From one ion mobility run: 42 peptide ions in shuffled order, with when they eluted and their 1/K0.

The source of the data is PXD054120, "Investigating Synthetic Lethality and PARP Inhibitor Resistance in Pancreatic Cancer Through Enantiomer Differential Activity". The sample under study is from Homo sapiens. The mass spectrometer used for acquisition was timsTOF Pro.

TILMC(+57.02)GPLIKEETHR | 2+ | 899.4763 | 29.3 min | 1.181
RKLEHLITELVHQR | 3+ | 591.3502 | 31.0 min | 0.875
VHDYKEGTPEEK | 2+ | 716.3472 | 11.0 min | 0.969
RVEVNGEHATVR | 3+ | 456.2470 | 12.4 min | 0.785
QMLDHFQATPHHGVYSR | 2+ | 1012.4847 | 21.2 min | 1.147
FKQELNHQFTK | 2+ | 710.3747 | 16.3 min | 0.999
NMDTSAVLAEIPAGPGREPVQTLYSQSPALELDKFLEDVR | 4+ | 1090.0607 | 57.5 min | 1.135
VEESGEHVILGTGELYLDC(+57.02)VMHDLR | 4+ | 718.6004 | 52.3 min | 0.981
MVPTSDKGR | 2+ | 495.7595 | 10.1 min | 0.838
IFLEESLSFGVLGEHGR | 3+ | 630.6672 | 58.2 min | 0.893
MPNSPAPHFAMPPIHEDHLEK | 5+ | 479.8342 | 30.6 min | 0.838
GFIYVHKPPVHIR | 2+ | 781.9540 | 23.8 min | 1.075
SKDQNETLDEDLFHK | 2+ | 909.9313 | 26.0 min | 1.105
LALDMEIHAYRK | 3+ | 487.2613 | 57.9 min | 0.780
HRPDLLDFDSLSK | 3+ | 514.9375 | 34.0 min | 0.791
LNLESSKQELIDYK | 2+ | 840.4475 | 30.6 min | 1.087
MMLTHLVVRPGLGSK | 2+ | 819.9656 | 30.8 min | 1.115
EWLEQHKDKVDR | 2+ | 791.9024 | 14.9 min | 1.024
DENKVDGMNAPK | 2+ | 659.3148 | 12.4 min | 0.943
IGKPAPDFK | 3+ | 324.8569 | 16.6 min | 0.706
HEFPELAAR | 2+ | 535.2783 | 22.9 min | 0.903
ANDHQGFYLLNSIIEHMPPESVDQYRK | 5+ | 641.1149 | 47.6 min | 0.921
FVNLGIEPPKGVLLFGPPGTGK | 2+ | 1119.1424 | 49.3 min | 1.296
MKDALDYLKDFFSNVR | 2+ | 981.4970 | 55.7 min | 1.239
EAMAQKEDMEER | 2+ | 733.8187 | 14.1 min | 0.989
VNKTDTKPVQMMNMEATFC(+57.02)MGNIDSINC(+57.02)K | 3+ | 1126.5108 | 40.6 min | 1.071
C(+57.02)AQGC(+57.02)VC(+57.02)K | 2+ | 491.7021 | 10.0 min | 0.802
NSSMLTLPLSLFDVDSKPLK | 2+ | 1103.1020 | 55.1 min | 1.393
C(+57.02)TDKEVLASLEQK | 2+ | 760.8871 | 26.2 min | 1.004
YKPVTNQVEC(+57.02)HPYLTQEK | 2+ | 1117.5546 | 21.9 min | 1.198
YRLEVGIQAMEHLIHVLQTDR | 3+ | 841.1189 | 52.6 min | 1.050
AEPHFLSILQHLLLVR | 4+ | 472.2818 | 56.8 min | 0.825
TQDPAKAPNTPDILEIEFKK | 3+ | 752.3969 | 35.4 min | 0.928
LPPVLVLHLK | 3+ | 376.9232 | 38.5 min | 0.748
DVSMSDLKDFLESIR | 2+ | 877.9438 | 54.8 min | 1.172
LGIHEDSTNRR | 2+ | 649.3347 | 11.8 min | 0.946
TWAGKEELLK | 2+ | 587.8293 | 23.5 min | 0.961
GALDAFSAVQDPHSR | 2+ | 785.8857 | 30.8 min | 1.083
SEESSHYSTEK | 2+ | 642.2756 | 9.8 min | 0.911
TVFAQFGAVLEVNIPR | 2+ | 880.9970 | 58.8 min | 1.113
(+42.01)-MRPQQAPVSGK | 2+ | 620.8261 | 18.6 min | 0.940
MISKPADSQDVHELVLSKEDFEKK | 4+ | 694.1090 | 27.5 min | 0.938